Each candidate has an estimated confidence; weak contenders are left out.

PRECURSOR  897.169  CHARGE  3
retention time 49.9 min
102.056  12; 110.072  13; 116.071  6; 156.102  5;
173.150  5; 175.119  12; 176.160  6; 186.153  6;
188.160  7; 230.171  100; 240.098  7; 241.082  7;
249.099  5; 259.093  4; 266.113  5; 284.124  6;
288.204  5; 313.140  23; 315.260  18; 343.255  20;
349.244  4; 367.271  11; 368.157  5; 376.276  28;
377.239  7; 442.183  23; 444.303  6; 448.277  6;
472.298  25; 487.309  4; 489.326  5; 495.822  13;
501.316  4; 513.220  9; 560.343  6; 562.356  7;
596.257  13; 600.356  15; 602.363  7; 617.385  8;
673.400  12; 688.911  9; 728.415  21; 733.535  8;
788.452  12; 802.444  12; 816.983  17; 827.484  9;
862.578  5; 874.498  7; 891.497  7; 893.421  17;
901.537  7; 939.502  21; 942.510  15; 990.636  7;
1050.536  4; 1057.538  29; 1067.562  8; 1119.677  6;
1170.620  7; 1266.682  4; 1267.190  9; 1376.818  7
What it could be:
1. [+229.1629]-LEQQVDDLE[+14.0157]GSLEQEK[+229.1629]K[+229.1629] - high
Formula: C108[13C]12H200N25[15N]3O40
Explained intensity: 56%
Cleavages seen: 14 of 16
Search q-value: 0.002
Measured neutral mass: 2688.485 Da
Fragment assignments: 102.056 Imm-E | 230.171 cleaved tag | 315.260 a1 | 343.255 b1 | 367.271 y2 2+ | 376.276 y1 | 444.303 a2 | 472.298 b2 | 487.309 y4-NH3 2+ | 495.822 y4 2+ | 560.343 y5 2+ | 600.356 b3 | 688.911 y8 2+ | 728.415 b4 | 733.535 y2 | 816.983 y10 2+ | 827.484 b5 | 862.578 y3 | 874.498 y11 2+ | 891.497 precursor-NH3 3+ | 942.510 b6 | 990.636 y4 | 1057.538 b7 | 1119.677 y5 | 1170.620 b8 | 1376.818 y8

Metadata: The specimen is from Mus musculus. Digest: trypsin. The fragmentation method was HCD, and the measurements were made on Q Exactive.